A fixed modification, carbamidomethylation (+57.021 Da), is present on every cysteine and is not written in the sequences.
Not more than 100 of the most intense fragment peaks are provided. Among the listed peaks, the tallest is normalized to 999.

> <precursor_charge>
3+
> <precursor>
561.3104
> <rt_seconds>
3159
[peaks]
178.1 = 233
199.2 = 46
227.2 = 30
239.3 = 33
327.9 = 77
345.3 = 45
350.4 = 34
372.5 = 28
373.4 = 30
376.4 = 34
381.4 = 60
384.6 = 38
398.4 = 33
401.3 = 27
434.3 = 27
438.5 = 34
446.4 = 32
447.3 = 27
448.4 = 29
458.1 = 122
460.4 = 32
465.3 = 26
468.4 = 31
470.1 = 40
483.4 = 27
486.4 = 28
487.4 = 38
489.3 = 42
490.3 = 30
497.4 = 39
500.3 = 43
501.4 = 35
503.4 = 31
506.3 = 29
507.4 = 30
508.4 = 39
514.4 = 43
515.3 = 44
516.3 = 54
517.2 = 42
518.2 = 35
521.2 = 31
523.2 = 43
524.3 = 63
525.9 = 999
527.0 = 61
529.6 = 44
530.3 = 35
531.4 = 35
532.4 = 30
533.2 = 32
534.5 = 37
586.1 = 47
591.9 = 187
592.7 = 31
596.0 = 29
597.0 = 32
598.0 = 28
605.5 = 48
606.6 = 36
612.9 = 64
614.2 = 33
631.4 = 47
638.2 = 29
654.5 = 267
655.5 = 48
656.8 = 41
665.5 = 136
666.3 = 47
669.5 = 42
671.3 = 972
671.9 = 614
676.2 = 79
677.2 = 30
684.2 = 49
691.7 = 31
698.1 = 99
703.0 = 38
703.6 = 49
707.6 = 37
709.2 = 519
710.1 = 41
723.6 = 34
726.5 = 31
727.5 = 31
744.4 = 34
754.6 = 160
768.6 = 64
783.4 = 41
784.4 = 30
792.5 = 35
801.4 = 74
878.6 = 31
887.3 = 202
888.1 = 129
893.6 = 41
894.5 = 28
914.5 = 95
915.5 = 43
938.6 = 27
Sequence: QASENTLGLNPVIGIR
Assignment confidence: confident
Other candidates: none found
Modified residues: none
Molecular formula: C72H124N22O24
Calculated monoisotopic mass: 1680.9159 Da
Backbone bonds with an ion: 9 of 15
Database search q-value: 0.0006
Protein match: Poly(3-hydroxyalkanoate) polymerase 1 (phaA, Q88D25)
Organism: Pseudomonas putida
Observed mass: 1680.909 Da
Interpreted peaks: 525.9 = y10++; 654.5 = y6; 754.6 = b15++; 458.1 = b9++ or y4; 698.1 = b14++; 914.5 = b9; 801.4 = b8; 655.5 = y6 iso1; 345.3 = y3; 915.5 = b9 iso1; 530.3 = b5; 744.4 = b7; 938.6 = y9

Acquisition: Sample source (organism): Pseudomonas putida KT2440. Sample conditions: strain: KT2440; material: PHA granules; medium: M63 nitrogen-limited minimal medium with 15 mM sodium octanoate; time: 24 hours; extract: sucrose gradient granule isolation. Proteolytic enzyme: trypsin. Fragmentation was carried out by CID, with LTQ Orbitrap Velos as the instrument. Fragments were measured at unit resolution, so match them within 0.5 m/z.